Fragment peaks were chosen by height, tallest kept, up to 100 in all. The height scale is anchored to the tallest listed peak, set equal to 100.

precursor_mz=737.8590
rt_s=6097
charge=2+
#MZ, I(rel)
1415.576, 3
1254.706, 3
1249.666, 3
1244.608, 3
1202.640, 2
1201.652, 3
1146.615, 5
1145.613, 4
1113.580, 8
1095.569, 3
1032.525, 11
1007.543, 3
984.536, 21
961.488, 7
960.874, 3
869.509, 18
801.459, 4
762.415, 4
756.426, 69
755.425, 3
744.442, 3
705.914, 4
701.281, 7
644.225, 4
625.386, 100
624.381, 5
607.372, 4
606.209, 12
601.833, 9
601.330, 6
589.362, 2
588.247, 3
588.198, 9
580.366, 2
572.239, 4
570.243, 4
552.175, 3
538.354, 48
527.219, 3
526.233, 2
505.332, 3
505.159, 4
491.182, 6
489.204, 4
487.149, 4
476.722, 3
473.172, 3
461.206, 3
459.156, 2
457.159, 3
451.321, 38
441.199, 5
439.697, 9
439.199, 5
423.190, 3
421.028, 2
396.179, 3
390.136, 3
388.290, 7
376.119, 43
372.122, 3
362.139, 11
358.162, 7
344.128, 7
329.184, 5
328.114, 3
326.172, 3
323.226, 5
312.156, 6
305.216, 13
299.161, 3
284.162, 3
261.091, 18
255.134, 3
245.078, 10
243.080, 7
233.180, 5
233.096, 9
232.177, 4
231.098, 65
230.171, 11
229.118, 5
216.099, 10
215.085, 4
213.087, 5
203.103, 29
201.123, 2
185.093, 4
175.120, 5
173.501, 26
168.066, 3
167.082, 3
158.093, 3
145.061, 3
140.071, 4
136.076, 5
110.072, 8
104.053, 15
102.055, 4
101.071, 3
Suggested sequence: TEMEDLMSSK(tmtpro)
ID confidence: 0.99
PTMs: a TMTpro tag on K10
Formula: C54[13C]7H104N12[15N]2O23S2
Share of listed intensity explained: 67%
Protein: Myosin-9 (Myh9, Q8VDD5)
Location: 1504-1513
Organism: Mus musculus
Identified fragments: [(102.055, "E immonium"), (104.053, "M immonium"), (201.123, "int. DL-CO"), (203.103, "a(2)+"), (213.087, "b(2)-H2O+"), (229.118, "int. DL"), (231.098, "b(2)+"), (233.096, "int. EM-CO"), (243.080, "int. EM-H2O"), (245.078, "int. ED"), (261.091, "int. EM"), (305.216, "whole tag"), (344.128, "b(3)-H2O+"), (358.162, "int. EDL"), (362.139, "b(3)+"), (372.122, "int. EME-H2O"), (376.119, "int. MED"), (390.136, "int. EME"), (451.321, "y(1)+"), (473.172, "b(4)-H2O+"), (489.204, "int. MEDL"), (491.182, "b(4)+"), (505.159, "int. EMED"), (538.354, "y(2)+"), (588.198, "b(5)-H2O+"), (606.209, "b(5)+"), (607.372, "y(3)-H2O+"), (625.386, "y(3)+"), (701.281, "b(6)-H2O+"), (756.426, "y(4)+"), (869.509, "y(5)+"), (984.536, "y(6)+"), (1095.569, "y(7)-H2O+"), (1113.580, "y(7)+")]

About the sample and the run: In terms of species, the sample is from Mus musculus. The digestion used trypsin. Peptides were fragmented with HCD and the spectra were recorded on Orbitrap Fusion.